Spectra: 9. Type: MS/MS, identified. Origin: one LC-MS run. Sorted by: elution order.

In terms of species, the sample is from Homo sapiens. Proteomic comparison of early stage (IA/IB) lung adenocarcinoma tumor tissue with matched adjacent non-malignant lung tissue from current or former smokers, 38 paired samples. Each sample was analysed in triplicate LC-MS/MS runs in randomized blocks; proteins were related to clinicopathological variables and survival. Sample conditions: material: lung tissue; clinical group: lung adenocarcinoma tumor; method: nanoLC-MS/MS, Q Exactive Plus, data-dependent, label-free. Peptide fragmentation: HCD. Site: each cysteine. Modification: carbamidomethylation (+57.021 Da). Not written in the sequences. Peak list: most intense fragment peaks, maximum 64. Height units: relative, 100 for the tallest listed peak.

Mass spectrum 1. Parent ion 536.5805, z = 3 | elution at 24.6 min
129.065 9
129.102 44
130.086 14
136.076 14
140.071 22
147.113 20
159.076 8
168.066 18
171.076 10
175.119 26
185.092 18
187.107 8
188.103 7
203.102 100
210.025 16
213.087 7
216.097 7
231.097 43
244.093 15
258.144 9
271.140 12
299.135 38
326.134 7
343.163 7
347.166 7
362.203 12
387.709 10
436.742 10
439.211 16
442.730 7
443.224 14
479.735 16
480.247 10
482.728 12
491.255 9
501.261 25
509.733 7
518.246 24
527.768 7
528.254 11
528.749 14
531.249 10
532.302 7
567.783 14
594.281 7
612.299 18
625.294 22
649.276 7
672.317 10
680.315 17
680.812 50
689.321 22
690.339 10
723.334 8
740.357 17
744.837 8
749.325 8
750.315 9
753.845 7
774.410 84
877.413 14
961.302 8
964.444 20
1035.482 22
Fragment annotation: 129.102 is y1-H2O | 130.086 is y1-NH3 | 136.076 is immonium Y | 147.113 is y1 | 159.076 is internal AS | 188.103 is internal QS-CO | 203.102 is a2 | 213.087 is b2-H2O | 216.097 is internal QS | 231.097 is b2 | 244.093 is internal QD | 258.144 is y2-NH3 | 343.163 is internal QDV | 362.203 is y3 | 439.211 is y7++ | 482.728 is y8++ | 509.733 is y9-NH3++ | 518.246 is y9++ | 567.783 is y10++ | 612.299 is y5 | 625.294 is y11++ | 680.315 is y12-H2O++ | 680.812 is y12-NH3++ | 689.321 is y12++ | 723.334 is y6-NH3 | 740.357 is y6 | 744.837 is y13-H2O++ | 753.845 is y13++ | 877.413 is y7 | 964.444 is y8 | 1035.482 is y9
Likeliest peptide: TEQDVASHQSYSQK 0.99
Taxon: Homo sapiens

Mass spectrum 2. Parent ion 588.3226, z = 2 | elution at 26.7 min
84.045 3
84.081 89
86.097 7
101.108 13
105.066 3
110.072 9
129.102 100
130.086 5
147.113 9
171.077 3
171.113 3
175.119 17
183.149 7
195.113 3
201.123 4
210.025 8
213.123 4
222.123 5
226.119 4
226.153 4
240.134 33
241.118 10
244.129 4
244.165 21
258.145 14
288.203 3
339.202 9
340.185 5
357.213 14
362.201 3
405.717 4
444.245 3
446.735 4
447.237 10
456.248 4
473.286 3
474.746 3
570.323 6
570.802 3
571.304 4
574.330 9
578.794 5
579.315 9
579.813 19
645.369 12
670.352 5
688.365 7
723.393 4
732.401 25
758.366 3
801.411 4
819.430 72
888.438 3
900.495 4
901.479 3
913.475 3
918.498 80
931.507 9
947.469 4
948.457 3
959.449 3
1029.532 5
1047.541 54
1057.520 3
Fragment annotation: 84.045 is immonium E-H2O | 84.081 is immonium K-NH3 | 86.097 is immonium L/I | 101.108 is a1 | 175.119 is y1 | 240.134 is b2-H2O | 241.118 is b2-NH3 | 258.145 is b2 | 288.203 is y2 | 339.202 is b3-H2O | 340.185 is b3-NH3 | 357.213 is b3 | 444.245 is b4 | 473.286 is y4 | 574.330 is y5 | 579.315 is parent-H2O++ | 579.813 is parent-NH3++ | 645.369 is y6 | 732.401 is y7 | 819.430 is y8 | 888.438 is b9 | 900.495 is y9-H2O | 901.479 is y9-NH3 | 918.498 is y9 | 1029.532 is y10-H2O | 1047.541 is y10
Likeliest peptide: KEVSSATNALR 0.99
Taxon: Homo sapiens

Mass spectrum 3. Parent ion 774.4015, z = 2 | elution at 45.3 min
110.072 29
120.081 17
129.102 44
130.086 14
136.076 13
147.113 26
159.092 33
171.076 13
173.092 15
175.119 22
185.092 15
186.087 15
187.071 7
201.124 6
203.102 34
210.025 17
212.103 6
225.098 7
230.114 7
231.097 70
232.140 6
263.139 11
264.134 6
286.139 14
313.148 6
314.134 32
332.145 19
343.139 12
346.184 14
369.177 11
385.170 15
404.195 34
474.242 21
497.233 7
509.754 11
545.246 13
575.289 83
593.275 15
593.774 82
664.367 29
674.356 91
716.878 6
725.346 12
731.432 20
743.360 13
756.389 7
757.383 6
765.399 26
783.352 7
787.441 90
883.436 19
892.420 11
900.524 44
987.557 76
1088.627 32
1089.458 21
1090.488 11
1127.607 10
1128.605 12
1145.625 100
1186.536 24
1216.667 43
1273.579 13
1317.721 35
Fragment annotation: 173.092 is internal TA | 175.119 is y1 | 201.124 is internal SL | 203.102 is a2 | 212.103 is internal TQ-H2O | 230.114 is internal TQ | 231.097 is b2 | 232.140 is y2 | 314.134 is b3-H2O | 332.145 is b3 | 346.184 is y3 | 385.170 is b4-H2O | 474.242 is y4 | 575.289 is y5 | 674.356 is y6 | 743.360 is b8-H2O | 765.399 is parent-H2O++ | 787.441 is y7 | 900.524 is y8 | 987.557 is y9 | 1127.607 is y11-H2O | 1128.605 is y11-NH3 | 1145.625 is y11 | 1216.667 is y12 | 1317.721 is y13
Likeliest peptide: TETAGTSLLVTQNGR 0.99
Taxon: Homo sapiens

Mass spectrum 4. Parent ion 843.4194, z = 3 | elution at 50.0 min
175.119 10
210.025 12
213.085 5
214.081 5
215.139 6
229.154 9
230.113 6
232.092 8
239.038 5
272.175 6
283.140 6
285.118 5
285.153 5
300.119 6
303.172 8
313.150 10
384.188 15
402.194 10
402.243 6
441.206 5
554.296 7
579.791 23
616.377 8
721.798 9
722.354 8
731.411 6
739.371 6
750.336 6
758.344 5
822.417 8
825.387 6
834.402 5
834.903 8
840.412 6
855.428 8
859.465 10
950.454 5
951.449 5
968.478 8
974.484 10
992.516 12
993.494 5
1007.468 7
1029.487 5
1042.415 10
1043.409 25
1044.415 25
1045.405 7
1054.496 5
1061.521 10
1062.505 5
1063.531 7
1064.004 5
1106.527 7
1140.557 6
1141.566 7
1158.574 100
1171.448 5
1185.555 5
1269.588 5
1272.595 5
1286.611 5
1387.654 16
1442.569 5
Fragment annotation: 175.119 is y1 | 214.081 is b3-H2O | 215.139 is internal TL | 230.113 is internal QT | 232.092 is b3 | 283.140 is internal PAN | 300.119 is internal PSD | 303.172 is y2 | 313.150 is b4-H2O | 384.188 is b5-H2O | 402.194 is b5 | 402.243 is y3 | 441.206 is internal PANSA | 554.296 is internal PANSAL | 579.791 is y10++ | 616.377 is y5 | 731.411 is y6 | 825.387 is b10-NH3 | 834.903 is y15-NH3++ | 859.465 is y7 | 974.484 is y8 | 1061.521 is y9 | 1063.531 is y20++ | 1140.557 is b13 | 1141.566 is y10-NH3 | 1158.574 is y10 | 1269.588 is y11-NH3 | 1286.611 is y11 | 1387.654 is y12
Likeliest peptide: SGSVAPANSALGQTQPSDQDTLVQR picked at isotope +1 0.90
Taxon: Homo sapiens

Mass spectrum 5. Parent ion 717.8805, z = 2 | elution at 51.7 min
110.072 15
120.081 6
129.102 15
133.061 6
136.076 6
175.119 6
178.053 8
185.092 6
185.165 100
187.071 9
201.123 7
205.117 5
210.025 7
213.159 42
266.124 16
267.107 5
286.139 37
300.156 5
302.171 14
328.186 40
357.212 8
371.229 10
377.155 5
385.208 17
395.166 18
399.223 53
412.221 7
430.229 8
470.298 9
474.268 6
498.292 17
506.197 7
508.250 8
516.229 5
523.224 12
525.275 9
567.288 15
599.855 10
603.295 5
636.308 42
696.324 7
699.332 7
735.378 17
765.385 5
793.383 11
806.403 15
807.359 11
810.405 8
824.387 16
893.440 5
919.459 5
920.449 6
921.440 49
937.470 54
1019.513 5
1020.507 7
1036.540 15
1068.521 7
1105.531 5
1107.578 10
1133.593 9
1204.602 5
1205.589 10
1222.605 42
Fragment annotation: 110.072 is immonium H | 185.092 is internal PS | 185.165 is a2 | 187.071 is internal DA | 205.117 is y2 | 213.159 is b2 | 266.124 is internal HQ | 267.107 is internal EH | 286.139 is internal VDA | 302.171 is y3 | 328.186 is b3 | 371.229 is a4 | 377.155 is internal QEH-H2O | 385.208 is internal VDAV | 395.166 is internal QEH | 399.223 is b4 | 412.221 is y4-H2O | 430.229 is y4 | 470.298 is a5 | 498.292 is b5 | 508.250 is internal IQEH | 523.224 is internal QEHQ | 567.288 is y5 | 603.295 is y11-NH3++ | 696.324 is y6 | 807.359 is y7-NH3 | 824.387 is y7 | 919.459 is y8-H2O | 920.449 is y8-NH3 | 937.470 is y8 | 1019.513 is y9-NH3 | 1036.540 is y9 | 1107.578 is y10 | 1133.593 is b10 | 1204.602 is y11-H2O | 1222.605 is y11
Likeliest peptide: IVDAVIQEHQPSV 0.99
Taxon: Homo sapiens

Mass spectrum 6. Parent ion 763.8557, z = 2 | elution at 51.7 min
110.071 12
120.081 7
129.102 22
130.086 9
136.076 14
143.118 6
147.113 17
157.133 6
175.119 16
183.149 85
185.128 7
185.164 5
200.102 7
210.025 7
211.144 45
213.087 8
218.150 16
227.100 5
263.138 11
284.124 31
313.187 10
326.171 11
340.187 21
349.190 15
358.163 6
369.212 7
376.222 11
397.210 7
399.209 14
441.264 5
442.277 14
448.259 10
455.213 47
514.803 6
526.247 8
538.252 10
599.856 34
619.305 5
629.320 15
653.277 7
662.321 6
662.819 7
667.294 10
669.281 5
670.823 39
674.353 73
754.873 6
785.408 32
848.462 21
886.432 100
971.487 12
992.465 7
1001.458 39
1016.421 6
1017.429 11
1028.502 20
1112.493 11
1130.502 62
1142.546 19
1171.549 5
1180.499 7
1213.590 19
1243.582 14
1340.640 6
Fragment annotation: 129.102 is y1-H2O | 130.086 is y1-NH3 | 147.113 is y1 | 183.149 is internal PI-CO | 211.144 is internal PI | 213.087 is internal DP | 218.150 is y2 | 227.100 is internal PE | 284.124 is b3 | 326.171 is internal DPI | 340.187 is internal PIE | 349.190 is y3 | 358.163 is internal IED | 369.212 is a4 | 397.210 is b4 | 448.259 is y4 | 455.213 is internal DPIE | 526.247 is b5 | 538.252 is internal PDPEV | 667.294 is internal PIEDPD | 670.823 is y12++ | 674.353 is y6 | 886.432 is y8 | 1001.458 is y9 | 1112.493 is y10-H2O | 1130.502 is y10 | 1243.582 is y11 | 1340.640 is y12
Likeliest peptide: ADPIEDPDPEVMAK 0.99
Taxon: Homo sapiens

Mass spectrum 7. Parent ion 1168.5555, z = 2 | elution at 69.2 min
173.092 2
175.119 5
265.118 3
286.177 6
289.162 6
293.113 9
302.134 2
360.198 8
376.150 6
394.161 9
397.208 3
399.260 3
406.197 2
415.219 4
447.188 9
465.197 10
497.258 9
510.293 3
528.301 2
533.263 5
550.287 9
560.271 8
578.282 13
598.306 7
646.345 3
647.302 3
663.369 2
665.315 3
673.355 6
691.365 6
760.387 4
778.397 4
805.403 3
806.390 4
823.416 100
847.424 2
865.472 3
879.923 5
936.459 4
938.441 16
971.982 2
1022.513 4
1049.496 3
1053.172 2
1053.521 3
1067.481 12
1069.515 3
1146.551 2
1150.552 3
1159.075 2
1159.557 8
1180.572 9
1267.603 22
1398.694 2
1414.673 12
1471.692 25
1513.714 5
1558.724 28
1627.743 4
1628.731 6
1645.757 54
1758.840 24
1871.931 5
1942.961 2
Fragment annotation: 173.092 is internal TA | 175.119 is y1 | 265.118 is a2 | 286.177 is internal TAL | 289.162 is y2 | 293.113 is b2 | 302.134 is internal ETA | 360.198 is y3 | 376.150 is b3-H2O | 394.161 is b3 | 399.260 is internal TALL | 415.219 is internal ETAL | 447.188 is b4-H2O | 465.197 is b4 | 497.258 is y4 | 550.287 is a5 | 560.271 is b5-H2O | 578.282 is b5 | 598.306 is y5 | 663.369 is a6 | 673.355 is b6-H2O | 691.365 is b6 | 760.387 is b7-H2O | 778.397 is b7 | 805.403 is y7-H2O | 806.390 is y7-NH3 | 823.416 is y7 | 847.424 is b8-H2O | 879.923 is y16++ | 936.459 is y17++ | 938.441 is y8 | 971.982 is y18++ | 1022.513 is y19++ | 1067.481 is y9 | 1069.515 is b10 | 1159.557 is parent-H2O++ | 1180.572 is y10 | 1267.603 is y11 | 1414.673 is y12 | 1471.692 is y13 | 1513.714 is b14 | 1558.724 is y14 | 1627.743 is y15-H2O | 1628.731 is y15-NH3 | 1645.757 is y15 | 1758.840 is y16 | 1871.931 is y17 | 1942.961 is y18
Likeliest peptide: YETALLSSGFSLEDPQTHANR 0.99
Taxon: Homo sapiens

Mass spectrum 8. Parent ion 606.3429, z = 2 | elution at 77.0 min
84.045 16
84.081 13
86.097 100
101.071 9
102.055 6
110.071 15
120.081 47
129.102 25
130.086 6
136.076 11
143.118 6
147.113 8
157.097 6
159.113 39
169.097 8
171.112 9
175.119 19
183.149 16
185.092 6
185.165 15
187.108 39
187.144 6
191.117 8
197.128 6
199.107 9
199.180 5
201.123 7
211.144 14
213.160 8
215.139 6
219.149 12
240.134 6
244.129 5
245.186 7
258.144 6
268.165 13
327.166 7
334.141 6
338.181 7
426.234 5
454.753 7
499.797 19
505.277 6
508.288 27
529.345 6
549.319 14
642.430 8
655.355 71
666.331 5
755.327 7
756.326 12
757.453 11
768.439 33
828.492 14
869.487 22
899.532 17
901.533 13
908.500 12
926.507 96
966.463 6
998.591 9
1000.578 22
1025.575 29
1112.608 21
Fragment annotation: 86.097 is immonium L/I | 120.081 is immonium F | 129.102 is internal VG-CO | 136.076 is immonium Y | 143.118 is internal GI-CO | 157.097 is internal VG | 159.113 is a2 | 169.097 is b2-H2O | 171.112 is internal GI | 175.119 is y1 | 187.108 is b2 | 187.144 is internal TI-CO | 197.128 is internal TI-H2O | 215.139 is internal TI | 240.134 is internal VGT-H2O | 244.129 is internal SVG | 258.144 is internal VGT | 268.165 is b3-H2O | 338.181 is y2 | 426.234 is b5-H2O | 454.753 is y8-H2O++ | 508.288 is y4 | 655.355 is y5 | 768.439 is y6 | 869.487 is y7 | 908.500 is y8-H2O | 926.507 is y8 | 1025.575 is y9 | 1112.608 is y10
Likeliest peptide: VSVGTIFGIYR 0.99
Taxon: Homo sapiens

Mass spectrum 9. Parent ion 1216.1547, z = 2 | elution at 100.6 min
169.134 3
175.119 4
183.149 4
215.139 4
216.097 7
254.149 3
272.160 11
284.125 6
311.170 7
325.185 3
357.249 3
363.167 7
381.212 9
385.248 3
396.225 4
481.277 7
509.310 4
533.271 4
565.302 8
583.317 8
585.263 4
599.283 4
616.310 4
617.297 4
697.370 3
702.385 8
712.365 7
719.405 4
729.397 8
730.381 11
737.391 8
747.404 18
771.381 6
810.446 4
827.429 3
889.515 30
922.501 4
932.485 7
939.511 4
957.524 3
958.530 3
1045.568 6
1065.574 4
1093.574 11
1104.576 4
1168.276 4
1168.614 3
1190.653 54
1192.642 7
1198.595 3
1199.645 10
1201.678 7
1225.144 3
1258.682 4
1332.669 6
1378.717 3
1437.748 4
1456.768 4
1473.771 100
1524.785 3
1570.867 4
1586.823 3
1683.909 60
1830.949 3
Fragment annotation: 215.139 is b2 | 216.097 is internal TN | 254.149 is b3-H2O | 272.160 is b3 | 284.125 is internal PGE | 325.185 is internal PLN | 357.249 is a4 | 363.167 is internal TNF | 381.212 is y3 | 385.248 is b4 | 396.225 is internal PLNA | 509.310 is internal PLNAI | 583.317 is b6-NH3 | 585.263 is internal PGEPGF | 719.405 is a7 | 729.397 is b7-H2O | 730.381 is b7-NH3 | 737.391 is y14++ | 747.404 is b7 | 827.429 is b8-NH3 | 889.515 is y8 | 1190.653 is y11 | 1473.771 is y14 | 1524.785 is b15-NH3 | 1683.909 is y16
Likeliest peptide: TLGITNFPIPGEPGFPLNAIYAK picked at isotope +1 0.90
Taxon: Homo sapiens